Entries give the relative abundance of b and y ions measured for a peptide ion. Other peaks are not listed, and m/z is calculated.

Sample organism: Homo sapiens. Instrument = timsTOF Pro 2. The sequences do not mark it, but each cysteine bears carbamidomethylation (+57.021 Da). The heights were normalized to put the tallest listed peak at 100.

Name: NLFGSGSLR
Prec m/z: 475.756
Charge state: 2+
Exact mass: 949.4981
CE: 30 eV
288.203, 32 (y(2))
375.203, 29 (b(3))
432.257, 28 (y(4))
519.289, 81 (y(5))
576.278, 31 (b(6))
576.310, 76 (y(6))
723.378, 100 (y(7))
836.462, 32 (y(8))

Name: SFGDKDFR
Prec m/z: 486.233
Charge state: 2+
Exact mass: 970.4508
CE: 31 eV
292.129, 55 (b(3))
322.187, 100 (y(2))
437.214, 54 (y(3))
565.309, 43 (y(4))
650.278, 55 (b(6))
680.336, 46 (y(5))
737.358, 88 (y(6))

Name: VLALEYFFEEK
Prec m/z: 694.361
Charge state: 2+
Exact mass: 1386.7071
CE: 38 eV
213.160, 92 (b(2))
276.155, 60 (y(2))
284.197, 61 (b(3))
397.281, 25 (b(4))
405.198, 53 (y(3))
526.324, 52 (b(5))
552.266, 51 (y(4))
699.335, 67 (y(5))
862.398, 63 (y(6))
991.441, 100 (y(7))
1104.525, 58 (y(8))
1175.562, 19 (y(9))
1288.646, 22 (y(10))

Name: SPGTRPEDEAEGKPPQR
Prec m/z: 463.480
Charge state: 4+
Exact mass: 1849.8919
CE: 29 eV
400.230, 38 (y(3))
485.217, 100 (b(9)(2+))
497.283, 25 (y(4))
520.736, 7 (b(10)(2+))
625.378, 38 (y(5))
682.399, 64 (y(6))
969.427, 79 (b(9))

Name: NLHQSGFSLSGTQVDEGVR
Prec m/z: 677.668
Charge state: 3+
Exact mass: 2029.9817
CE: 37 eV
288.143, 30 (y(5)(2+))
331.209, 17 (y(3))
365.193, 49 (b(3))
392.690, 32 (b(7)(2+))
436.206, 34 (b(8)(2+))
452.230, 43 (y(8)(2+))
460.251, 46 (y(4))
480.741, 33 (y(9)(2+))
492.749, 36 (b(9)(2+))
493.252, 38 (b(4))
524.257, 22 (y(10)(2+))
536.265, 36 (b(10)(2+))
575.278, 87 (y(5))
580.284, 43 (b(5))
580.799, 22 (y(11)(2+))
615.299, 56 (b(12)(2+))
624.315, 58 (y(12)(2+))
637.305, 71 (b(6))
674.347, 68 (y(6))
679.328, 30 (b(13)(2+))
728.863, 30 (b(14)(2+))
784.374, 46 (b(7))
786.376, 8 (b(15)(2+))
802.405, 96 (y(7))
871.406, 74 (b(8))
902.435, 21 (y(17)(2+))
903.453, 52 (y(8))
960.474, 94 (y(9))
984.490, 18 (b(9))
1047.506, 100 (y(10))
1071.522, 20 (b(10))
1128.543, 18 (b(11))
1160.591, 35 (y(11))
1229.591, 16 (b(12))
1247.623, 34 (y(12))
1357.650, 13 (b(13))

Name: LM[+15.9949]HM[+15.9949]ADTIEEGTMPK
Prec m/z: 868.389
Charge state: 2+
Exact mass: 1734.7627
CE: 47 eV
244.166, 63 (y(2))
375.206, 56 (y(3))
398.186, 27 (b(3))
476.254, 36 (y(4))
533.275, 81 (y(5))
545.221, 44 (b(4))
616.258, 100 (b(5))
662.318, 55 (y(6))
731.285, 48 (b(6))
791.360, 41 (y(7))
832.333, 18 (b(7))
904.444, 36 (y(8))
945.417, 60 (b(8))
1005.492, 33 (y(9))
1074.459, 64 (b(9))
1120.519, 57 (y(10))
1191.556, 24 (y(11))
1260.524, 33 (b(11))
1338.592, 39 (y(12))
1361.571, 47 (b(12))
1475.651, 8 (y(13))
1492.612, 28 (b(13))

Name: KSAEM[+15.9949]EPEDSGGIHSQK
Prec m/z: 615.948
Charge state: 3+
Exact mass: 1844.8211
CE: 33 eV
363.698, 100 (y(7)(2+))
499.262, 56 (y(4))
517.211, 83 (b(9)(2+))
669.368, 56 (y(6))
692.292, 47 (b(6))
715.814, 71 (y(13)(2+))
780.336, 98 (y(14)(2+))
813.421, 42 (y(8))
928.448, 57 (y(9))
1057.491, 33 (y(10))

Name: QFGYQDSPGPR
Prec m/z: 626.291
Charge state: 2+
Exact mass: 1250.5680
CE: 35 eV
272.172, 98 (y(2))
426.246, 91 (y(4))
496.219, 60 (b(4))
513.278, 81 (y(5))
624.278, 95 (b(5))
628.305, 56 (y(6))
739.305, 49 (b(6))
756.363, 91 (y(7))
919.427, 89 (y(8))
976.448, 63 (y(9))
1123.517, 100 (y(10))

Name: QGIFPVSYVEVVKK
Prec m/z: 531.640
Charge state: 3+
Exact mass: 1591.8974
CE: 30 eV
299.171, 26 (b(3))
574.340, 100 (y(10)(2+))
602.387, 30 (y(5))
647.874, 35 (y(11)(2+))
701.456, 30 (y(6))
704.416, 17 (y(12)(2+))
729.393, 40 (b(7))
864.519, 17 (y(7))
892.456, 7 (b(8))
951.551, 36 (y(8))
1120.567, 23 (b(10))

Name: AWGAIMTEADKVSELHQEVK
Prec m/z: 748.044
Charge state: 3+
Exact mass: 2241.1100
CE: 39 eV
258.124, 57 (b(2))
315.145, 76 (b(3))
386.182, 89 (b(4))
598.835, 68 (y(10)(2+))
630.307, 21 (b(6))
640.341, 100 (y(5))
753.425, 34 (y(6))
872.433, 55 (y(15)(2+))
882.468, 20 (y(7))
928.975, 55 (y(16)(2+))
964.493, 55 (y(17)(2+))
969.500, 28 (y(8))
993.004, 87 (y(18)(2+))
1046.461, 35 (b(10))
1048.510, 34 (b(19)(2+))
1086.044, 66 (y(19)(2+))
1174.556, 22 (b(11))

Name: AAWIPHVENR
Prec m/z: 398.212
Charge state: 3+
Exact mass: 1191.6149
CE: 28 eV
327.670, 45 (y(5)(2+))
376.196, 33 (y(6)(2+))
418.204, 52 (y(3))
517.273, 35 (y(4))
654.332, 11 (y(5))
751.385, 100 (y(6))
864.469, 5 (y(7))

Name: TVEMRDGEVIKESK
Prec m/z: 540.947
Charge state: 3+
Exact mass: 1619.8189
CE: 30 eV
201.123, 54 (b(2))
309.157, 59 (b(5)(2+))
363.187, 51 (y(3))
491.282, 51 (y(4))
604.366, 27 (y(5))
646.337, 7 (y(11)(2+))
694.348, 51 (b(12)(2+))
703.435, 31 (y(6))
710.859, 100 (y(12)(2+))
732.334, 36 (b(6))
737.864, 38 (b(13)(2+))
760.393, 43 (y(13)(2+))
789.356, 30 (b(7))
832.477, 45 (y(7))
889.499, 60 (y(8))
918.399, 23 (b(8))
1130.551, 24 (b(10))
1258.646, 36 (b(11))

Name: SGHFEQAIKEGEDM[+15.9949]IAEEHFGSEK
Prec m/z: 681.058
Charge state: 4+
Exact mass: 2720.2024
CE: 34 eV
417.193, 83 (y(7)(2+))
420.209, 64 (y(4))
429.188, 49 (b(4))
435.709, 79 (b(8)(2+))
517.233, 70 (y(9)(2+))
558.231, 82 (b(5))
567.277, 62 (y(5))
573.775, 100 (y(10)(2+))
592.788, 52 (b(11)(2+))
647.293, 88 (y(11)(2+))
686.289, 55 (b(6))
704.336, 80 (y(6))
704.806, 75 (y(12)(2+))
714.823, 41 (b(13)(2+))
757.326, 25 (b(7))
769.327, 77 (y(13)(2+))
788.341, 79 (b(14)(2+))
833.379, 65 (y(7))
844.883, 38 (b(15)(2+))
862.359, 68 (y(15)(2+))
870.410, 63 (b(8))
926.407, 20 (y(16)(2+))
944.923, 34 (b(17)(2+))
962.421, 42 (y(8))
998.505, 54 (b(9))
1033.458, 41 (y(9))
1127.548, 25 (b(10))
1146.543, 59 (y(10))
1293.578, 25 (y(11))